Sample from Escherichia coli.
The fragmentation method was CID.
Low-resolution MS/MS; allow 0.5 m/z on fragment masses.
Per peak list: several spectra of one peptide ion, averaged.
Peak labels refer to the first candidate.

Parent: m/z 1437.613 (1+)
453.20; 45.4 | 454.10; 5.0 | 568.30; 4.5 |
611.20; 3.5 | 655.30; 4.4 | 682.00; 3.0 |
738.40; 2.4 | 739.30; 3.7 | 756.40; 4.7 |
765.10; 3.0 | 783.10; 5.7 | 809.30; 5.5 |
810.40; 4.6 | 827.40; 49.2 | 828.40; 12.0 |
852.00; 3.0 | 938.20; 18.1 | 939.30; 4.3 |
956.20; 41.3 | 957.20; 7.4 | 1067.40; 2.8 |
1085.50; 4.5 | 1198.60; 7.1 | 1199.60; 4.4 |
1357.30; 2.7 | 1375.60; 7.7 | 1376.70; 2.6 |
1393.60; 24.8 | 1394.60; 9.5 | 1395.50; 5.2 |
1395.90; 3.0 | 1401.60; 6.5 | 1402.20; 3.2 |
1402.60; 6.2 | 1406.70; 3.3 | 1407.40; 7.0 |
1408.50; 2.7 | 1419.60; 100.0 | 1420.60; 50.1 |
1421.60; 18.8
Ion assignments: 453.20 (y3 +YDR) | 756.40 (y6 +TSD) | 827.40 (y7 +A) | 1085.50 (y9 +EE) | 1198.60 (y10 +I) | 1419.60 (parent-H2O) | 454.10 (y3 13C) | 828.40 (y7 13C) | 1199.60 (y10 13C)
Candidate sequences: {"Q(pyro)QIEEATSDYDR": "high"}
Mods: cyclisation to pyroglutamate on Q1 | Molecular formula: C59H88N16O26 | Share of listed intensity explained: 46% | Cleavages seen: 5 of 11 | Residues whose order the peaks leave open: Q1-Q2, T7-D9, Y10-R12